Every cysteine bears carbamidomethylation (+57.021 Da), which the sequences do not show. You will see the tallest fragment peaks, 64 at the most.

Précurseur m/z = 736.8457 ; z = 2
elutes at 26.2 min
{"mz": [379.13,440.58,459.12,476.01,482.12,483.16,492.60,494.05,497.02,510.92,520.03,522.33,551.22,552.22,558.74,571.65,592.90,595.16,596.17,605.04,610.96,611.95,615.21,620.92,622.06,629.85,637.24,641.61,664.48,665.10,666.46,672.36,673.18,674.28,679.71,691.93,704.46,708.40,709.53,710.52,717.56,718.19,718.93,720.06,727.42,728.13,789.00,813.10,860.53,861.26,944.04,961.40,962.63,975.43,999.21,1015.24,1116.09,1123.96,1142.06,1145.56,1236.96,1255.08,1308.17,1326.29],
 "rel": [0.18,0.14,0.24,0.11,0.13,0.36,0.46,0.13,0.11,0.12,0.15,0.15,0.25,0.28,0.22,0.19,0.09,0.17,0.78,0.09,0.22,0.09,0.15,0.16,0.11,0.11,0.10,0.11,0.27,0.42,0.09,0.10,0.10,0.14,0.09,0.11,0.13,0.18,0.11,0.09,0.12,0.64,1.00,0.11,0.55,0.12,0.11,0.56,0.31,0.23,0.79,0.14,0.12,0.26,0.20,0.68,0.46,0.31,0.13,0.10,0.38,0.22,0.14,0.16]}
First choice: ENLTAMM[Oxidation]DGYIAK - 0.95
Modified residues: oxidation on M7 | Molecular formula: C62H101N15O22S2 | Calculated monoisotopic mass: 1471.6687 Da | Precursor error: +5.5 ppm | Source protein: Formate acetyltransferase (C8U37_10827, A0A2T5IKY9) | Position in protein: 671-683 | Stretches of unproven order: E1-N2, M7-D8
Fragment assignments: 944.04 [y8] | 1015.24 [y9] | 813.10 [y7] | 727.42 [p-H2O²⁺] | 1116.09 [y10] | 551.22 [y5] | 1255.08 [b11] | 558.74 [y10²⁺] | 1326.29 [b12] | 615.21 [y11²⁺] | 494.05 [y4] | 1142.06 [b10] | 510.92 [b5-H2O] | 476.01 [y4-H2O] | 789.00 [b7-H2O]

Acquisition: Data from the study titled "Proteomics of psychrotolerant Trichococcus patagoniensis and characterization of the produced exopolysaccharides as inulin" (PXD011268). Source organism: Trichococcus patagoniensis. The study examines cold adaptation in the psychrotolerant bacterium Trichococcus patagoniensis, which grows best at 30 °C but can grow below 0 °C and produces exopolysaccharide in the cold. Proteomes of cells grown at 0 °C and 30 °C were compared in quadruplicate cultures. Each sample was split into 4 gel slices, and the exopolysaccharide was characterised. Experimental condition: strain: DSM 18806T; material: cells; treatment: growth at 0 °C; extract: French press lysate, in-gel tryptic digest; fraction: gel slice b. Peptides were produced with trypsin as the protease. How were the spectra acquired? On LTQ Orbitrap, using CID. Fragment m/z values are accurate only to about 0.5.